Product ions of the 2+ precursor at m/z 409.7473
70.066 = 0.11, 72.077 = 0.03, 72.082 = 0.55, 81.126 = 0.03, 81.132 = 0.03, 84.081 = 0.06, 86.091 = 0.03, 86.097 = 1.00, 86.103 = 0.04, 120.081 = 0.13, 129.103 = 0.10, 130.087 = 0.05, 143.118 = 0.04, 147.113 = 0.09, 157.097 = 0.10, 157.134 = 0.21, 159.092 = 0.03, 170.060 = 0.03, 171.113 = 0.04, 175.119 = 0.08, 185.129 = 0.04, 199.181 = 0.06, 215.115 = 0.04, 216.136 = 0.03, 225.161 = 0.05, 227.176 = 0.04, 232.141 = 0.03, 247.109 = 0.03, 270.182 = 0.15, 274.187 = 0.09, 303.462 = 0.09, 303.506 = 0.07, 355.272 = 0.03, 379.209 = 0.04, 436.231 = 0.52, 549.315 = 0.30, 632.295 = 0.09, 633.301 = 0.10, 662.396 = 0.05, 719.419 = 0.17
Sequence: VGLLGFGR
Certainty: 0.99
Modified residues: none | Formula: C38H63N11O9 | Mass error: -1.2 ppm | Matched intensity: 72% | Bond coverage: 7 of 7 | Residues the ladder does not order: none
Assigned peaks: 72.08 = imm V, 86.10 = imm L/I, 120.08 = imm F, 129.10 = a2+, 143.12 = int(GL-CO), 157.10 = b2+, 171.11 = int(GL), 175.12 = y1+, 199.18 = int(LL-CO), 215.12 = y2-NH3+, 227.18 = int(LL), 232.14 = y2+, 270.18 = b3+, 379.21 = y3+, 436.23 = y4+, 549.32 = y5+, 662.40 = y6+, 719.42 = y7+

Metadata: Material from Drosophila melanogaster was analysed. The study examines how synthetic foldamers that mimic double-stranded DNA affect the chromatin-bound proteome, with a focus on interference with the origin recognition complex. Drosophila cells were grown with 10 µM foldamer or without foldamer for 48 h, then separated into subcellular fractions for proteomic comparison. Sample conditions: material: cultured cells; medium: Schneider's Drosophila medium; time: 48 h. For digestion, trypsin was used. Fragment spectra were generated by HCD and measured on Q Exactive HF.